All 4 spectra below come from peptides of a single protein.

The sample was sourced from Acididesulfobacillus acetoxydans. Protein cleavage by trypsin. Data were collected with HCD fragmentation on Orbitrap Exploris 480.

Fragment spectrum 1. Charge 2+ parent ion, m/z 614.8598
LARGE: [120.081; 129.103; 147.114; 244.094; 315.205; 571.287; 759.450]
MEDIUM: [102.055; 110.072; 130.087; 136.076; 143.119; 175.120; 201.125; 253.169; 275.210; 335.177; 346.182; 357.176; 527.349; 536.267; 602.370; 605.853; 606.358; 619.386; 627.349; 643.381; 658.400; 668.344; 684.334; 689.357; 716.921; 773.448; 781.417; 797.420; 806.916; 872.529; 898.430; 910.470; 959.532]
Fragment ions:
147.114 y1 +K
315.205 y3 +PA
658.400 y6 +MLV
759.450 y7 +T
872.529 y8 +L
244.094 b2 +QD
357.176 b3 +I
129.103 y1-18
130.087 y1-17
201.125 y2-17
797.420 b7-18
605.853 prec-18^2
346.182 internal LTM
606.358 prec-18^2 13C
Peptide: QDILTMLVPAK
Match probability: 0.99
Lower-ranked matches: none

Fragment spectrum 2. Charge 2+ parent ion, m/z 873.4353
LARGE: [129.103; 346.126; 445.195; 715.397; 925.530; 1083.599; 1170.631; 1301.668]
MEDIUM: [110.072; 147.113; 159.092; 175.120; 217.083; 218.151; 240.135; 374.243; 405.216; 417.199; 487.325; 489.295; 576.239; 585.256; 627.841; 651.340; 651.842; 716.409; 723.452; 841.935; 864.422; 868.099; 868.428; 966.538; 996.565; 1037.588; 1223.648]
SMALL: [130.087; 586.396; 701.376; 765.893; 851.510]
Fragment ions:
175.120 y1 +R
489.295 y3 +KW
715.397 y5 +PE
925.530 y7 +PL
996.565 y8 +A
1083.599 y9 +S
1170.631 y10 +S
1301.668 y11 +M
651.340 y11^2
217.083 b2 +TD
346.126 b3 +E
445.195 b4 +V
576.239 b5 +M
417.199 a4
864.422 prec-18^2
159.092 W immonium
651.842 y11^2 13C
Peptide: TDEVMSSAPLPEKWR
Match probability: 0.99
Lower-ranked matches: none
Another precursor seems to contribute: EKFSEKNESGMQWADQHVIGVAK [z=3] - y1 147.113, y2 218.151, y4 374.243, b3 405.216, y5 487.325, y6 586.396, y7 723.452, y8 851.510, y9 966.538

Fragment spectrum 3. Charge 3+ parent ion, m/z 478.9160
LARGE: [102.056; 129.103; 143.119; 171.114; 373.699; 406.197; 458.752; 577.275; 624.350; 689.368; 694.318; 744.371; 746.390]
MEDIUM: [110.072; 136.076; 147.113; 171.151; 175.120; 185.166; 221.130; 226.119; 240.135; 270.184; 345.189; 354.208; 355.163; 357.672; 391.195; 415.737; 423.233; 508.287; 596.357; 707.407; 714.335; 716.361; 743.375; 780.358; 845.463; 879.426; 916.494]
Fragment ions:
175.120 y1 +R
391.195 y3 +SE
577.275 y4 +W
714.335 y5 +H
357.672 y5^2
406.197 y6^2 +P
624.350 b5
596.357 a5
355.163 internal PQE
102.056 E immonium
110.072 H immonium
Peptide: LRPQEPHWSER
Match probability: 0.99
Lower-ranked matches: none
Another precursor seems to contribute: EKPQEGEVVAVGPGKMEK [z=4] - y1 147.113, y6 689.368, y7 746.390, y8 845.463, y9 916.494

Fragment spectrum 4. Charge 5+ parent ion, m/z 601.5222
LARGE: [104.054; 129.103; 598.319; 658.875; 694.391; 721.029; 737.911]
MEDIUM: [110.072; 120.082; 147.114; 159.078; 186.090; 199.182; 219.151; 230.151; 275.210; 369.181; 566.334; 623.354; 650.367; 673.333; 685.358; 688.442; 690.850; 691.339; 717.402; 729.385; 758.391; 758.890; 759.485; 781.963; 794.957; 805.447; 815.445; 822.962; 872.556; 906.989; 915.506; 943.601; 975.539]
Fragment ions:
147.114 y1 +K
275.210 y2 +K
688.442 y6
759.485 y7 +A
872.556 y8 +L
943.601 y9 +A
566.334 y11^2 +GM
623.354 y12^2 +N
658.875 y13^2 +A
694.391 y14^2 +A
737.911 y15^2 +S
822.962 y17^2 +GL
915.506 y19^2 +GQ
230.151 b2 +KT
598.319 b6
129.103 y1-18
650.367 y13-17^2
906.989 y19-17^2
159.078 internal TG
186.090 internal GQ
369.181 internal PGVD
104.054 M immonium
Peptide: KTPGVDMSTGSLGQGLSAANGMALAGKLDKK
Match probability: 0.99
Lower-ranked matches: none

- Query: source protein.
  1-deoxy-D-xylulose-5-phosphate synthase (DEACI_0331, A0A8S0WKY8).

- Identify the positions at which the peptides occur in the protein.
  QDILTMLVPAK (17-27), LRPQEPHWSER (51-61), KTPGVDMSTGSLGQGLSAANGMALAGKLDKK (108-138), TDEVMSSAPLPEKWR (186-200).

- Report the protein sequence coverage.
  24% coverage, from 68 of 278 residues.